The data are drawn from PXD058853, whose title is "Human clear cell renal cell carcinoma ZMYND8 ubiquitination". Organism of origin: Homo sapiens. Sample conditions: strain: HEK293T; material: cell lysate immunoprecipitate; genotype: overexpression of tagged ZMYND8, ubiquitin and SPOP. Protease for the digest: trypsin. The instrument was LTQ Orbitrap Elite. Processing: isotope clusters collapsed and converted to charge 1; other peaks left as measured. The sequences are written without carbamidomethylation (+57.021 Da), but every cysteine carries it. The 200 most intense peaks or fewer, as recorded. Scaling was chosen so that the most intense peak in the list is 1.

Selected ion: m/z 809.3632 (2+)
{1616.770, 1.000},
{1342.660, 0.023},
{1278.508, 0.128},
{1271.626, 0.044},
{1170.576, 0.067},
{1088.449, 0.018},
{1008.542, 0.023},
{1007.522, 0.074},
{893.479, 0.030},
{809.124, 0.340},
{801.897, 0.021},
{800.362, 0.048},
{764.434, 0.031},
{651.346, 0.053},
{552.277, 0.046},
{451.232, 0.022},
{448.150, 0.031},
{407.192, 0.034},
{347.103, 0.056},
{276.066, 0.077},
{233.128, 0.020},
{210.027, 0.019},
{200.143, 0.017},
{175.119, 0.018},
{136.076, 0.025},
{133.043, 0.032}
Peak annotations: 133.04 (a1), 136.08 (imm. Y), 175.12 (y1), 276.07 (b2), 347.10 (b3), 448.15 (b4), 451.23 (y3), 552.28 (y4), 651.35 (y5), 764.43 (y6), 800.36 (prec-H2O²⁺), 893.48 (y7), 1007.52 (y8), 1170.58 (y9), 1271.63 (y10), 1342.66 (y11)
Leading candidate: CDATYNEIVTFER
Est. probability: 0.99
Mods: only the fixed ones
Chemical formula: C69H104N18O25S
Theoretical neutral mass: 1616.7141 Da
Error: -1.4 ppm
Bond coverage: 10 of 12
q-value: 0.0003
From protein: RNA-binding protein FXR1 (FXR1, P51114)
Protein's organism: Homo sapiens
Observed mass: 1616.712 Da
Termini: one end was not made by the enzyme
Order not fixed by the main ion series: C1-D2, F11-E12